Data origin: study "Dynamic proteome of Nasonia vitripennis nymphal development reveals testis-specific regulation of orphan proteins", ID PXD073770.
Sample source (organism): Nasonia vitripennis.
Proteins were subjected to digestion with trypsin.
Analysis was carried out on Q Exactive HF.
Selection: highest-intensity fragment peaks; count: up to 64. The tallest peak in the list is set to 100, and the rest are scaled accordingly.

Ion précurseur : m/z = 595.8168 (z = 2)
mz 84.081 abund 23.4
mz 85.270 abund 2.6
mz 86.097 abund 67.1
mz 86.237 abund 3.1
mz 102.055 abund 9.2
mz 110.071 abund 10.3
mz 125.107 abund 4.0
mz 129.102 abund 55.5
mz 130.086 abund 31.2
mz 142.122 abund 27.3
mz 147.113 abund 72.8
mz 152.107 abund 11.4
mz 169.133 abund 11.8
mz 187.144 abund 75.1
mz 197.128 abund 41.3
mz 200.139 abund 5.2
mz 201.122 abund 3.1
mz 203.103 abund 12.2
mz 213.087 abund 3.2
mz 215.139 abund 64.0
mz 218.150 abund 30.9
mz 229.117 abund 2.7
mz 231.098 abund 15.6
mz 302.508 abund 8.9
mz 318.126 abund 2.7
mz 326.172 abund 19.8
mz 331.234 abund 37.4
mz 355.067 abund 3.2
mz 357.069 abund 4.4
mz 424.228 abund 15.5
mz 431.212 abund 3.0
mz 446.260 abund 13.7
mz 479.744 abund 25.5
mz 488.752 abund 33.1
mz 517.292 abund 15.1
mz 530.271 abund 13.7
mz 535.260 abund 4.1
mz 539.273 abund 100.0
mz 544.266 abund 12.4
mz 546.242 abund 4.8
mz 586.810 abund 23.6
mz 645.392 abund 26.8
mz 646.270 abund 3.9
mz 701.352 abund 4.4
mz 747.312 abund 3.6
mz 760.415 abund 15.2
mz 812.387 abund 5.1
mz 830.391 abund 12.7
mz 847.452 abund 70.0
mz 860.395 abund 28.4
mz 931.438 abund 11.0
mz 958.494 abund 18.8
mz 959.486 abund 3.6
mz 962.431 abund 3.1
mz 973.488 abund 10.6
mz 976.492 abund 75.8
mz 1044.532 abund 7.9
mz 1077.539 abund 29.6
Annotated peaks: 539.273 [y10++]; 976.492 [y9]; 187.144 [a2]; 147.113 [y1]; 847.452 [y8]; 86.097 [L/I immonium]; 215.139 [b2]; 129.102 [y1-H2O]; 197.128 [b2-H2O]; 331.234 [y3]; 488.752 [y9++]; 130.086 [y1-NH3]; 218.150 [y2]; 1077.539 [y10]; 860.395 [b8]; 645.392 [y6]; 479.744 [y9-H2O++]; 586.810 [precursor-H2O++]; 84.081 [K-NH3 immonium]; 326.172 [b3-H2O]; 958.494 [y9-H2O]; 231.098 [int TE]; 424.228 [y8++]; 760.415 [y7]; 517.292 [y5]; 530.271 [y10-H2O++]; 446.260 [y4]; 203.103 [int TE-CO]; 973.488 [b9]; 102.055 [E immonium]; 1044.532 [b10]; 200.139 [y2-H2O]; 546.242 [b5]; 213.087 [int TE-H2O]; 201.122 [y2-NH3]; 431.212 [b4]; 229.117 [int DL]
ID: LTESDKADLAK [firm]
Molecular formula: C50H87N13O20; Precursor error: +0.0 ppm; Explained intensity: 88%; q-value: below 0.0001; From protein: Bifunctional purine biosynthesis protein ATIC (100116524, A0A7M7IVY6); Location: 81-91; Order taken from the database: none